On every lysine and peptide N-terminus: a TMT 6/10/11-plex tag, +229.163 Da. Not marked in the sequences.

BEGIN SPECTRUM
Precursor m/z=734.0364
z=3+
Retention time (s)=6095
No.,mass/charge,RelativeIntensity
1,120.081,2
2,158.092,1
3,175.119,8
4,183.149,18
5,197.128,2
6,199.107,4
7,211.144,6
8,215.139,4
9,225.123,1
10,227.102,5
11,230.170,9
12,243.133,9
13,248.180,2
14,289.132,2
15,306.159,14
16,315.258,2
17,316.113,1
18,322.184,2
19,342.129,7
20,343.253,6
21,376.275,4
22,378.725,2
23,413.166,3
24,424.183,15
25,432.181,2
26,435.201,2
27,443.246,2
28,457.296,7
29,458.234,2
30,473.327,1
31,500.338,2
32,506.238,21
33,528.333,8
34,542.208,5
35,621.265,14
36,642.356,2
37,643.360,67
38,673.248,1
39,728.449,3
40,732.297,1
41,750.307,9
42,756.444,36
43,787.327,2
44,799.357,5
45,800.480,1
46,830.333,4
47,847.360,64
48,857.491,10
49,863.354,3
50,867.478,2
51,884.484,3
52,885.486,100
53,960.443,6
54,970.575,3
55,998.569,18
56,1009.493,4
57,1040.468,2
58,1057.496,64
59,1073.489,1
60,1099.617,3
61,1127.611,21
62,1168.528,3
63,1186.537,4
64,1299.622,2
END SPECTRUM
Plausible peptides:
* LNADLELEP[Oxidation]LPEDAEMR (confidence 99%)
Modifications: oxidation on P9
Molecular formula: C91[13C]4H155N22[15N]O34S
Monoisotopic mass: 2199.0932 Da
Precursor mass error: -2.6 ppm
Share of listed intensity explained: 82%
Bonds covered: 16 of 16
Source protein: RE58324p (anon-WO02059370.23, Q9VR30)
Position in protein: 146-162
Neutral mass: 2199.087 Da
Stretches of unproven order: none
Fragment annotation: 158.092 (y1-NH3), 175.119 (y1), 183.149 (int LP-CO), 199.107 (int PE-CO), 211.144 (int LP), 215.139 (int LE-CO), 225.123 (int LE-H2O), 227.102 (int PE), 230.170 (intact tag), 243.133 (int LE), 289.132 (y2-NH3), 306.159 (y2), 315.258 (a1), 316.113 (int EDA), 342.129 (int PED), 343.253 (b1), 413.166 (int PEDA), 424.183 (y7^2), 435.201 (y3), 457.296 (b2), 500.338 (a3), 506.238 (y4), 528.333 (b3), 542.208 (int PEDAE), 621.265 (y5), 643.360 (b4), 673.248 (int PEDAEM), 728.449 (a5), 732.297 (y6-H2O), 750.307 (y6), 756.444 (b5), 830.333 (y7-NH3), 847.360 (y7), 857.491 (a6), 867.478 (b6-H2O), 885.486 (b6), 960.443 (y8), 970.575 (a7), 998.569 (b7), 1073.489 (y9), 1099.617 (a8), 1127.611 (b8)

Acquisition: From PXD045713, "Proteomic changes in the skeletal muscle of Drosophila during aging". Species of origin: Drosophila melanogaster. The peptides come from proteins digested with trypsin. Acquired on Orbitrap Fusion with HCD.